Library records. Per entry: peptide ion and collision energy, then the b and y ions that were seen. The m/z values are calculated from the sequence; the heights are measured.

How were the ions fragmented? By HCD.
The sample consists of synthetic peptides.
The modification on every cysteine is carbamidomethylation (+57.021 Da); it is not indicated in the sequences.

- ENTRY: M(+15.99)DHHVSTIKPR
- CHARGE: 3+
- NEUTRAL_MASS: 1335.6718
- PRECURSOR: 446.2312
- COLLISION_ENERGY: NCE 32
# mass,I,Ion
175.119,239,y1
200.637,55,y3²⁺
257.179,128,y4²⁺
263.070,65,b2
269.097,112,b4²⁺
272.172,888,y2
307.703,156,y5²⁺
318.632,99,b5²⁺
351.219,244,y6²⁺
362.148,133,b6²⁺
400.129,159,b3
400.267,958,y3
400.753,115,y7²⁺
412.671,56,b7²⁺
469.283,539,y8²⁺
513.351,638,y4
537.187,596,b4
537.812,250,y9²⁺
595.325,103,y10²⁺
614.398,578,y5
636.256,153,b5
701.430,999,y6
723.288,62,b6
800.499,254,y7
824.336,55,b7
937.558,71,y8

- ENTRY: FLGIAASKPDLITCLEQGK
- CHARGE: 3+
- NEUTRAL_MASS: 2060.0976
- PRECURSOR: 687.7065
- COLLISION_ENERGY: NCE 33
# mass,I,Ion
147.113,386,y1
204.134,336,y2
261.160,880,b2
318.181,921,b3
332.193,313,y3
431.265,46,b4
461.235,208,y4
573.340,46,b6
574.320,169,y5
637.326,133,y11²⁺
701.374,212,y12²⁺
734.350,286,y6
744.890,123,y13²⁺
780.409,282,y14²⁺
815.927,708,y15²⁺
835.398,465,y7
872.469,86,y16²⁺
900.980,712,y17²⁺
948.482,178,y8
957.522,91,y18²⁺
1061.566,263,y9
1273.646,999,y11
1401.741,74,y12

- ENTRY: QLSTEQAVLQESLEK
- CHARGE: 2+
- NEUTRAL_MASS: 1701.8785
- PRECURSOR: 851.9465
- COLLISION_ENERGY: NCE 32
# mass,I,Ion
147.113,299,y1
242.150,520,b2
276.155,162,y2
329.182,160,b3
389.239,128,y3
476.271,442,y4
559.272,91,b5
605.314,384,y5
637.335,26,y11²⁺
687.331,32,b6
733.373,442,y6
758.368,53,b7
846.457,999,y7
857.436,77,b8
945.525,555,y8
1016.562,702,y9
1144.621,405,y10
1273.663,239,y11
1374.711,224,y12
1461.743,657,y13
1574.827,33,y14

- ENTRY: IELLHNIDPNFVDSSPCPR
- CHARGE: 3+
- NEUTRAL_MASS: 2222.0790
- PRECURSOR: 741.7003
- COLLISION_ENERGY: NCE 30
# mass,I,Ion
175.119,16,y1
243.134,137,b2
265.131,80,y4²⁺
272.172,73,y2
308.647,13,y5²⁺
356.218,56,b3
360.706,4,b6²⁺
432.202,30,y3
459.211,5,y8²⁺
469.302,11,b4
474.761,77,b8²⁺
523.287,49,b9²⁺
529.255,484,y4
580.309,152,b10²⁺
606.361,67,b5
616.287,179,y5
638.293,62,y11²⁺
653.843,195,b11²⁺
703.319,433,y6
720.404,96,b6
804.407,14,b14²⁺
818.346,999,y7
833.488,126,b7
877.899,6,y15²⁺
917.415,343,y8
948.515,390,b8
1045.568,14,b9
1064.483,81,y9
1159.611,198,b10
1178.526,23,y10
1275.579,19,y11
1306.679,65,b11
1405.747,9,b12

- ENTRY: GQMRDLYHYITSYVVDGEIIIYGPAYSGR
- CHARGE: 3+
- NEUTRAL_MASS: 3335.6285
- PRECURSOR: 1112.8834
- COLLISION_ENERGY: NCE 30
# mass,I,Ion
175.119,169,y1
319.172,76,y3
501.235,709,b8²⁺
582.766,999,b9²⁺
639.308,495,b10²⁺
650.326,198,y6
689.832,305,b11²⁺
701.340,103,b6
707.347,770,y7
733.348,296,b12²⁺
814.880,133,b13²⁺
864.403,787,b7
864.414,787,b14²⁺
870.410,765,y8
913.948,95,b15²⁺
971.462,277,b16²⁺
983.495,551,y9
999.973,101,b17²⁺
1001.462,383,b8
1064.494,416,b18²⁺
1096.579,629,y10
1121.036,302,b19²⁺
1164.526,164,b9
1177.578,98,b20²⁺
1209.663,285,y11
1277.609,176,b10
1315.652,70,b22²⁺
1395.727,375,y13
1510.754,366,y14
1510.761,366,y26²⁺
1609.822,271,y15
1708.891,76,y16
1871.954,83,y17

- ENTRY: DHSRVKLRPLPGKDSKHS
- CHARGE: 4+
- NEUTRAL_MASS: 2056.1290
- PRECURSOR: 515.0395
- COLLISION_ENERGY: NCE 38
# mass,I,Ion
106.050,193,y1
229.622,95,y4²⁺
243.109,999,y2
248.617,87,b4²⁺
253.093,542,b2
287.135,91,y5²⁺
331.530,26,b8³⁺
340.125,35,b3
351.182,62,y6²⁺
362.198,65,b6²⁺
363.881,25,b9³⁺
371.204,68,y3
401.575,170,b10³⁺
418.741,25,b7²⁺
428.220,48,y8²⁺
433.926,98,b11³⁺
452.933,90,b12³⁺
458.236,215,y4
495.632,359,b13³⁺
496.226,52,b4
496.791,205,b8²⁺
533.974,301,b14³⁺
545.317,55,b9²⁺
562.985,114,b15³⁺
573.263,357,y5
573.344,100,y15³⁺
601.859,687,b10²⁺
602.355,627,y16³⁺
605.683,637,b16³⁺
651.369,69,b17³⁺
678.897,796,b12²⁺
701.358,45,y6
742.944,297,b13²⁺
758.379,106,y7
800.458,278,b14²⁺
843.974,67,b15²⁺
855.432,57,y8

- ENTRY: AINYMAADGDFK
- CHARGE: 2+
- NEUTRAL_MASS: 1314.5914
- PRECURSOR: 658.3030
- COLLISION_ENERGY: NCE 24
# mass,I,Ion
147.113,999,y1
185.128,325,b2
294.181,64,y2
299.171,397,b3
462.235,166,b4
466.230,107,y4
566.242,140,y10²⁺
581.257,120,y5
652.294,311,y6
723.331,748,y7
854.371,834,y8
1017.435,389,y9
1131.478,623,y10

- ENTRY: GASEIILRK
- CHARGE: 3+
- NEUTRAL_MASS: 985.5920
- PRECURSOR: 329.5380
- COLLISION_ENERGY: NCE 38
# mass,I,Ion
129.066,140,b2
147.113,999,y1
303.214,134,y2
416.298,402,y3
529.382,480,y4
642.466,268,y5